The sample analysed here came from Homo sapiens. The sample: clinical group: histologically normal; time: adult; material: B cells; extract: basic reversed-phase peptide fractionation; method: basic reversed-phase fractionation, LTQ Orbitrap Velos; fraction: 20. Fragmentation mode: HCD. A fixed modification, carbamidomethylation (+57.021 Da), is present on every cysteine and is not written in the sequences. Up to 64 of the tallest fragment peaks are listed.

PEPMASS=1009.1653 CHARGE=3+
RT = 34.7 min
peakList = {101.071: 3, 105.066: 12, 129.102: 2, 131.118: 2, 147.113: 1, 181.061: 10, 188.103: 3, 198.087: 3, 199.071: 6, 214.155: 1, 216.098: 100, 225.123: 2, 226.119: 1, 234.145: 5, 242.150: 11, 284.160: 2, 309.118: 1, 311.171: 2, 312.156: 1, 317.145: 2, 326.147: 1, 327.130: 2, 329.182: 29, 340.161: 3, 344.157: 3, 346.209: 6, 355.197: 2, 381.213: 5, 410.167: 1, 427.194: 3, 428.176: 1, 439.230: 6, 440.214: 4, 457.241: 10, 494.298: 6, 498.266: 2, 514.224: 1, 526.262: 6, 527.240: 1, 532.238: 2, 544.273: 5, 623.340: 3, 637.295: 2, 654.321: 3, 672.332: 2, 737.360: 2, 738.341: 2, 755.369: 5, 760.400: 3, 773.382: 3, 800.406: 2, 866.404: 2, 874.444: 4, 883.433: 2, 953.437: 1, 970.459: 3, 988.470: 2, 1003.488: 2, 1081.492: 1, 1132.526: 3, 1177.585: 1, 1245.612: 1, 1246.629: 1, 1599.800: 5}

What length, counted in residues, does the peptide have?
The peptide has 26 residues.

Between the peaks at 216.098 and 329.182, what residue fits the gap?
The gap comes to 113.084. The residue that fits is leucine or isoleucine (L/I), residue mass 113.084.

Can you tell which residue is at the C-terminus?
That is lysine (K).

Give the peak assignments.
147.113 = y1+ +K, 234.145 = y2+ +S, 381.213 = y3+ +F, 494.298 = y4+ +L, 623.340 = y5+ +E, 760.400 = y6+ +H, 874.444 = y7+ +N, 1003.488 = y8+ +E, 1132.526 = y9+ +E, 1245.612 = y10+ +L, 1599.800 = y13+ +PEK, 800.406 = y13++, 1177.585 = y20++, 216.098 = b2+ +SQ, 329.182 = b3+ +I, 457.241 = b4+ +Q, 544.273 = b5+ +S, 672.332 = b6+ +Q, 773.382 = b7+ +T, 988.470 = b9+ +QS, 129.102 = y1-H2O+, 198.087 = b2-H2O+, 199.071 = b2-NH3+, 311.171 = b3-H2O+, 312.156 = b3-NH3+, 439.230 = b4-H2O+, 440.214 = b4-NH3+, 526.262 = b5-H2O+, 654.321 = b6-H2O+, 755.369 = b7-H2O+, 883.433 = b8-H2O+, 970.459 = b9-H2O+, 188.103 = a2+, 214.155 = internal QI-CO, 226.119 = internal PQ, 242.150 = internal QI, 317.145 = internal SQT, 326.147 = internal QSQ-H2O, 340.161 = internal PQN, 344.157 = internal QSQ, 355.197 = internal PEK, 427.194 = internal SPQN, 101.071 = Imm-Q

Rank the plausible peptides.
1. SQIQSQTQSPQNVPEKLEENHELFSK (99%)

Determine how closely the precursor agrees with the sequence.
Against the calculated m/z of 1009.1669, the error is -1.6 ppm.

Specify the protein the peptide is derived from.
Gamma-adducin (ADD3, Q9UEY8), residues 592 to 617.

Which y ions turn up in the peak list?
y1, y2, y3, y4, y5, y6, y7, y8, y9, y10, y13 and y20.